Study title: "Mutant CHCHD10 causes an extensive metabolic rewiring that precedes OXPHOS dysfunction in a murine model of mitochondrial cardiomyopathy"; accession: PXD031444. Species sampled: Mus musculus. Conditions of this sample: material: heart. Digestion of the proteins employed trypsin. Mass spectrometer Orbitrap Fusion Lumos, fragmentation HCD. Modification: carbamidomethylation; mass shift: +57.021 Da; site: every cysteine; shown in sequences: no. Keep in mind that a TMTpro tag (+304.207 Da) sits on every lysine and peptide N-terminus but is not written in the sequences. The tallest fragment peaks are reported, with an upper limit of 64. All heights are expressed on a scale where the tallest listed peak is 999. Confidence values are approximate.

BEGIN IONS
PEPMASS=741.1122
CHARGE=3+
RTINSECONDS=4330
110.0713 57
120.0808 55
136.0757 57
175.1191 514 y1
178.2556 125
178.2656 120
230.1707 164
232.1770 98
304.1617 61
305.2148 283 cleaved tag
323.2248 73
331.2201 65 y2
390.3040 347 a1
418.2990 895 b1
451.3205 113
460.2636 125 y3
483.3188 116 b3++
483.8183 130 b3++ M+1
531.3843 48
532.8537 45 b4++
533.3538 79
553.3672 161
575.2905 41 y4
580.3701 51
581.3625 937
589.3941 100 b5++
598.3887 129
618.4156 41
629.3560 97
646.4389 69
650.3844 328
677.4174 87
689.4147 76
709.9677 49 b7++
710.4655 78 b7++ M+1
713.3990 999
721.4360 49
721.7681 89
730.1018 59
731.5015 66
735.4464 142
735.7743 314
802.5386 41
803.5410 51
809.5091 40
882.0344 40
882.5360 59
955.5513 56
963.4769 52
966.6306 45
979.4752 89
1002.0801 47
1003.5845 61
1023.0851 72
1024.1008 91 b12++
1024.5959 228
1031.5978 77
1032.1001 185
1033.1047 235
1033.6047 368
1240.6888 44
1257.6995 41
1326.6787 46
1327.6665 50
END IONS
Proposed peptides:
#1 LKDVLLQVEDERR 99%
Modified residues: only the fixed ones | Elemental formula: C85[13C]14H171N23[15N]4O29 | From protein: Myosin-9 (Myh9, Q8VDD5) | Protein's organism: Mus musculus | Neutral mass: 2220.315 Da